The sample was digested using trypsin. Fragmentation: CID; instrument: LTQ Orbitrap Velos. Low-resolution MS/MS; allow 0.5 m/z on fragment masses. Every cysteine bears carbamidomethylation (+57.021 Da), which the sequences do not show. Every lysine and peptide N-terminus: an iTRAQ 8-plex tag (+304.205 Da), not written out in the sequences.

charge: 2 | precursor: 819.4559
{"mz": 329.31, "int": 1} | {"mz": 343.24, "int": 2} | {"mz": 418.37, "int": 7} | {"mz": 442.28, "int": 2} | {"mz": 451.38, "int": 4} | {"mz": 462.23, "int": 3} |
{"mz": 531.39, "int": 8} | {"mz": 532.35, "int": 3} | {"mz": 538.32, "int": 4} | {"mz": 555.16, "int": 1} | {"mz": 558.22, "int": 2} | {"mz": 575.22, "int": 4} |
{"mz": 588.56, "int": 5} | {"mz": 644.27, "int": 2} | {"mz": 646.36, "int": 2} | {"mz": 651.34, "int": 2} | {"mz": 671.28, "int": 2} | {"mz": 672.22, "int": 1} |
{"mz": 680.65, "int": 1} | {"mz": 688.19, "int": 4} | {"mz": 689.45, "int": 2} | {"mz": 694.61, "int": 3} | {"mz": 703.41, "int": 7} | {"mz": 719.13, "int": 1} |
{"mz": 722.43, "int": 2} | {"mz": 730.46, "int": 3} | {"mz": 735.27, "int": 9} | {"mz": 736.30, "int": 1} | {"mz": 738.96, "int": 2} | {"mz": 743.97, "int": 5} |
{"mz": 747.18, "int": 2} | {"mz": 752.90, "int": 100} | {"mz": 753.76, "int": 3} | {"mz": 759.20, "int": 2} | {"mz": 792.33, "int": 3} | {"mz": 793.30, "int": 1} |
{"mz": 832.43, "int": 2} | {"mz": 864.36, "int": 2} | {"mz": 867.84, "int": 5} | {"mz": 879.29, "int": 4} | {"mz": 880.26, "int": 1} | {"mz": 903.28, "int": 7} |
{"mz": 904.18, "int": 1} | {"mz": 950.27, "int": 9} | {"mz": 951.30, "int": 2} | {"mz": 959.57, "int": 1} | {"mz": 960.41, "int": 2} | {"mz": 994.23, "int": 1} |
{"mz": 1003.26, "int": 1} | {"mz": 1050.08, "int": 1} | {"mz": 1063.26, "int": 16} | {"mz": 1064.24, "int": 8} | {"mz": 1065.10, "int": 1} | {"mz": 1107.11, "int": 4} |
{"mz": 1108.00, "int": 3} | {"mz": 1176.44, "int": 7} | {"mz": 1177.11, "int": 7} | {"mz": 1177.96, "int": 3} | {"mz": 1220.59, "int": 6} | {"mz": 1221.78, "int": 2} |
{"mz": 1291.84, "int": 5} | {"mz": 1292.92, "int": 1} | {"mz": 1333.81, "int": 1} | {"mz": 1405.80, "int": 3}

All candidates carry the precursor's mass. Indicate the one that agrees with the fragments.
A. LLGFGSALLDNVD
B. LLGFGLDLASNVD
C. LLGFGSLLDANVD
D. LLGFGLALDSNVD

A, i.e. LLGFGSALLDNVD. b and y ions matched: 19 for A, 11 for B, 14 for C and 11 for D.

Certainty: 99%
Peak annotations:
- y4, 462.23
- y5, 575.22
- y6, 688.19
- y9, 903.28
- y12, 1220.59
- b1, 418.37
- b2, 531.39
- b4, 735.27
- b5, 792.33
- b6, 879.29
- b7, 950.27
- b8, 1063.26
- b10, 1291.84
- b11, 1405.80
- b2 13C, 532.35
- b4 13C, 736.30
- b5 13C, 793.30
- b6 13C, 880.26
- y9 13C, 904.18
- b7 13C, 951.30
- b8 13C, 1064.24
- y12 13C, 1221.78
- b10 13C, 1292.92